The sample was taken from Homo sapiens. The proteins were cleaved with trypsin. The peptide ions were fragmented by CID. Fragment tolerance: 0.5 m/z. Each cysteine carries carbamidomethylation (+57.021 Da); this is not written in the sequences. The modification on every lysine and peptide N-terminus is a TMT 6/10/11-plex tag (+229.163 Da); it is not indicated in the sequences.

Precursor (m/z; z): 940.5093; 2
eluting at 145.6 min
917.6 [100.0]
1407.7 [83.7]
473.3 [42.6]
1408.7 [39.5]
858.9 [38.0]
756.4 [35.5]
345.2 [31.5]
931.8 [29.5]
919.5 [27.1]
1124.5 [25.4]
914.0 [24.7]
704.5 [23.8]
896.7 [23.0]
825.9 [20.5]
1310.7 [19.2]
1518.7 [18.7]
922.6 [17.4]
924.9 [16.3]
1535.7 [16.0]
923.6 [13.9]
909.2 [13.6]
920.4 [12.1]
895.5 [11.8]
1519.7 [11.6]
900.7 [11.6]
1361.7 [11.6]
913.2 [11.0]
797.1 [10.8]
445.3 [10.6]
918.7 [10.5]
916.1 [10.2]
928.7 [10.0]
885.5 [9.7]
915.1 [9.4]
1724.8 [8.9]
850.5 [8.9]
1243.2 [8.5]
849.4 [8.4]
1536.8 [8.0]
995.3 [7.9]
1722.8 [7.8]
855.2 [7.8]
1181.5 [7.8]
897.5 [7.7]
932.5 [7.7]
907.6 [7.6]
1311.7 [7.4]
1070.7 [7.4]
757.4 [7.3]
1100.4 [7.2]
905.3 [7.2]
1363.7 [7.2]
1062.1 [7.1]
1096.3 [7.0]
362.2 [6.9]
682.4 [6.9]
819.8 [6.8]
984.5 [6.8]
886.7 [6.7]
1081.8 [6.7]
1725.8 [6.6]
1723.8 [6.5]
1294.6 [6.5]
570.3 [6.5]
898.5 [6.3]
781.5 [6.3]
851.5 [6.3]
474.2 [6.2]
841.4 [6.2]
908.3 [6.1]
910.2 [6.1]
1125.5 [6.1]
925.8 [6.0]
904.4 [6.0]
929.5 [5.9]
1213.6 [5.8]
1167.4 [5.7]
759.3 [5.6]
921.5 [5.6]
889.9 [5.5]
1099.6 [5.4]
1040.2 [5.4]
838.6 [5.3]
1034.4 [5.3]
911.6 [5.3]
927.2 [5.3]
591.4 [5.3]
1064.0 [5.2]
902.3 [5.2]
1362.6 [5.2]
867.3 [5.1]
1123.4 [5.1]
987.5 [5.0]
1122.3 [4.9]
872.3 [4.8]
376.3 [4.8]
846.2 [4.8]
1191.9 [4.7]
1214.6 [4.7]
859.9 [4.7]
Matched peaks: 345.2 -> b1, 445.3 -> a2, 473.3 -> y4 or b2, 570.3 -> b3, 682.4 -> y6-NH3, 704.5 -> y13(2+), 756.4 -> y7, 757.4 -> y7 13C, 781.5 -> b5, 885.5 -> y8, 886.7 -> y8 13C, 931.8 -> p-H2O(2+), 984.5 -> y9, 1099.6 -> y10, 1124.5 -> b8, 1125.5 -> b8 13C, 1181.5 -> b9, 1213.6 -> y11, 1214.6 -> y11 13C, 1294.6 -> b10, 1310.7 -> y12, 1311.7 -> y12 13C, 1407.7 -> y13 or b11, 1535.7 -> y14, 1536.8 -> y14 13C
Leading candidate: DQPPNS(fo)VEGLLNALR
Match confidence: 90%
Other contenders: none found
PTMs: formylation on S6
Monoisotopic mass: 1879.0002 Da
Mass error: +2.0 ppm
Matched intensity: 34%
Cleavages seen: 10 of 14
Measured neutral mass: 1879.004 Da